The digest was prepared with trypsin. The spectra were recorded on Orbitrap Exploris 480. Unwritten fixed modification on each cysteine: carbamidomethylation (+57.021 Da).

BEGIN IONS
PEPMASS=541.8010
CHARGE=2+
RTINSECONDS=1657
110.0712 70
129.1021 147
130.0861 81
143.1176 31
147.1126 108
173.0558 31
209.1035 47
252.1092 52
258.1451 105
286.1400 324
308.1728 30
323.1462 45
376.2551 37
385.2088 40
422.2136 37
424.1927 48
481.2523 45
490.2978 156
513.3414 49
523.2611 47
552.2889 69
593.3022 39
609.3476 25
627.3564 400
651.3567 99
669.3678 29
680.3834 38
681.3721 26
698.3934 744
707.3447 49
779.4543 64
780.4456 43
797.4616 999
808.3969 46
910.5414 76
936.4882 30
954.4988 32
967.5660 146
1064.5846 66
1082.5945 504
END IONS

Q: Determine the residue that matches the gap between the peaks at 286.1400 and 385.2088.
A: Subtraction gives 99.0688, which matches the residue mass of valine (V) (99.0684).

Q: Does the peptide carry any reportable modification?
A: No reportable modification.

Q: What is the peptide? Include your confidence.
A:
1. DGIVAHNTKK (firm, 99%)

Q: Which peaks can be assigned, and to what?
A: [(797.4616, "y7"), (698.3934, "y6"), (1082.5945, "precursor"), (627.3564, "y5"), (286.1400, "b3"), (490.2978, "y4"), (129.1021, "y1-H2O"), (967.5660, "y9"), (147.1126, "y1"), (258.1451, "a3"), (130.0861, "y1-NH3"), (910.5414, "y8"), (110.0712, "H immonium"), (779.4543, "y7-H2O"), (252.1092, "internal HN"), (707.3447, "b7"), (424.1927, "internal AHNT"), (209.1035, "internal AH"), (808.3969, "b8"), (323.1462, "internal AHN"), (481.2523, "internal HNTK"), (385.2088, "b4"), (593.3022, "b6"), (680.3834, "y6-H2O"), (422.2136, "internal VAHN"), (376.2551, "y3"), (173.0558, "b2"), (308.1728, "internal VAH"), (936.4882, "b9"), (681.3721, "y6-NH3"), (609.3476, "y5-H2O")]

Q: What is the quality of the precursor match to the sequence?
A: theoretical_mz=541.8013; error=-0.5 ppm.

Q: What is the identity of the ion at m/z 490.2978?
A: Assignment for m/z 490.2978: y4, i.e. the last 4 residues (NTKK), charge 1+.